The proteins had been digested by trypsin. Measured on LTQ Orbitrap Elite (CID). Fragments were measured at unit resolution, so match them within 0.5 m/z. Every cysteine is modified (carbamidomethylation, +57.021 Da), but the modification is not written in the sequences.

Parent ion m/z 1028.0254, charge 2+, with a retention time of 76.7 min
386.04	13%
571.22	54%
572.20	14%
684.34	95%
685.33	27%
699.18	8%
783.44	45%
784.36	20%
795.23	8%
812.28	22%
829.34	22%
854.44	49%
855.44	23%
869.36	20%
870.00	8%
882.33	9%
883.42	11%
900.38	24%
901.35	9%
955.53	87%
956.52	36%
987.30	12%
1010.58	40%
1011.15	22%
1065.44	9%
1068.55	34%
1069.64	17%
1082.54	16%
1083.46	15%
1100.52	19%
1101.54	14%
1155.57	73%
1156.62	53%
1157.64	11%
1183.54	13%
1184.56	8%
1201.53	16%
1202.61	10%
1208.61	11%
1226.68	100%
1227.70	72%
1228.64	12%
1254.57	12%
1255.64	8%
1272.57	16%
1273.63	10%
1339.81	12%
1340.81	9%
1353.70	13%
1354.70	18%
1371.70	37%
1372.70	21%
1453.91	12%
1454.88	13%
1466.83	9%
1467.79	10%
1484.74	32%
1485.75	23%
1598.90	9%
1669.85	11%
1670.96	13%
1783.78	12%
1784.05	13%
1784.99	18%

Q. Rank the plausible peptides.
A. AQGSEENIASLTAVINANPR (secure)

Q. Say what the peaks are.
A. 571.22 is y5, 572.20 is y5 isotope, 684.34 is y6, 685.33 is y6 isotope, 699.18 is b7-NH3, 783.44 is y7, 784.36 is y7 isotope, 812.28 is b8-NH3, 829.34 is b8, 854.44 is y8, 855.44 is y8 isotope, 882.33 is b9-H2O, 883.42 is b9-NH3, 900.38 is b9, 901.35 is b9 isotope, 955.53 is y9, 956.52 is y9 isotope, 987.30 is b10, 1068.55 is y10, 1069.64 is y10 isotope, 1082.54 is b11-H2O, 1100.52 is b11, 1101.54 is b11 isotope, 1155.57 is y11, 1156.62 is y11 isotope, 1183.54 is b12-H2O, 1201.53 is b12, 1202.61 is b12 isotope, 1208.61 is y12-H2O, 1226.68 is y12, 1227.70 is y12 isotope, 1254.57 is b13-H2O, 1272.57 is b13, 1273.63 is b13 isotope, 1339.81 is y13, 1340.81 is y13 isotope, 1353.70 is b14-H2O, 1354.70 is b14-NH3, 1371.70 is b14, 1372.70 is b14 isotope, 1453.91 is y14, 1454.88 is y14 isotope, 1467.79 is b15-NH3, 1484.74 is b15, 1485.75 is b15 isotope, 1598.90 is b16, 1669.85 is b17, 1670.96 is b17 isotope, 1783.78 is b18